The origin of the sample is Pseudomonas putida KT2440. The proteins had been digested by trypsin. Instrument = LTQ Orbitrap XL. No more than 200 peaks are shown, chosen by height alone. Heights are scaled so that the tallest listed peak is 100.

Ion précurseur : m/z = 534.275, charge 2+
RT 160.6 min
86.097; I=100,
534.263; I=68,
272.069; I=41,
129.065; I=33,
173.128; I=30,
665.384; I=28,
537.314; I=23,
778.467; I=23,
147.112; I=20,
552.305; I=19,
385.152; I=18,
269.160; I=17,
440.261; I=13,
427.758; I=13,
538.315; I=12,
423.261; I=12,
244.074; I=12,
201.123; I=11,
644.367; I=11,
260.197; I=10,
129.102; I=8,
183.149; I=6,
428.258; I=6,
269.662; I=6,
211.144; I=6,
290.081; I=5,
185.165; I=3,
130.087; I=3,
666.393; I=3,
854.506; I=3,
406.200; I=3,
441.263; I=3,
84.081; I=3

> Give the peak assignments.
- y1 +K, 147.112
- y2 +I, 260.197
- y3 +Y, 423.261
- y4 +E, 552.305
- y5 +L, 665.384
- y6 +L, 778.467
- b2 +EC(cam), 290.081
- y1-H2O, 129.102
- y1-NH3, 130.087
- b2-H2O, 272.069
- b3-H2O, 385.152
- internal-LEY, 406.200
- immonium K-NH3, 84.081
- immonium L/I, 86.097
- y5 iso1, 666.393

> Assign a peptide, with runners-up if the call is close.
EC(cam)LLEYIK (confidence 0.99)

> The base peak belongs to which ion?
The ion at m/z 86.097 is immonium L/I, corresponding to the immonium ion of leucine or isoleucine.

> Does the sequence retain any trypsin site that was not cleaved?
No missed cleavages.

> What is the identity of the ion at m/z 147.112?
Peak at m/z 147.112, assigned y1: the last residue (K), charge 1+.